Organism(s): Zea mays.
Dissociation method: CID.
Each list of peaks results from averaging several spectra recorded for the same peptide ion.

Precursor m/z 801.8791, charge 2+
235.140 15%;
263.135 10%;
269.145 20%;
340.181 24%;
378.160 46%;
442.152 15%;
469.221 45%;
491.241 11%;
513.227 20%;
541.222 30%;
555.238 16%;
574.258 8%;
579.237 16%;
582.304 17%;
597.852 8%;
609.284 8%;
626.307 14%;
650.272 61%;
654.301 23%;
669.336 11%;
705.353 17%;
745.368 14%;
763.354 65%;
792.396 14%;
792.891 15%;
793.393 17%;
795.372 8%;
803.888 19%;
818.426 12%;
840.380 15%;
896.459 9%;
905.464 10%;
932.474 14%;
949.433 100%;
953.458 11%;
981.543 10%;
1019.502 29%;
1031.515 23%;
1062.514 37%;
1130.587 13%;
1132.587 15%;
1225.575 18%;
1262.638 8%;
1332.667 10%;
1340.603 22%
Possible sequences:
1) VYDYLWLAEDGMK 99%
Mods: none | Calculated mass: 1601.7436 Da | Intensity explained: 57% | Bonds covered: 7 of 12
What each peak is:
235.140 15% <a_2>;
263.135 10% <b_2>;
269.145 20% <?>;
340.181 24% <?>;
378.160 46% <b_3>;
442.152 15% <internal-YDY>;
469.221 45% <?>;
491.241 11% <?>;
513.227 20% <a_4>;
541.222 30% <b_4>;
555.238 16% <internal-YDYL>;
574.258 8% <?>;
579.237 16% <y_5>;
582.304 17% <?>;
597.852 8% <?>;
609.284 8% <?>;
626.307 14% <a_5>;
650.272 61% <y_6>;
654.301 23% <b_5>;
669.336 11% <?>;
705.353 17% <?>;
745.368 14% <?>;
763.354 65% <y_7>;
792.396 14% <?>;
792.891 15% <?>;
793.393 17% <?>;
795.372 8% <?>;
803.888 19% <?>;
818.426 12% <?>;
840.380 15% <b_6>;
896.459 9% <?>;
905.464 10% <?>;
932.474 14% <?>;
949.433 100% <y_8>;
953.458 11% <b_7>;
981.543 10% <?>;
1019.502 29% <?>;
1031.515 23% <?>;
1062.514 37% <y_9>;
1130.587 13% <?>;
1132.587 15% <?>;
1225.575 18% <y_10>;
1262.638 8% <?>;
1332.667 10% <?>;
1340.603 22% <y_11>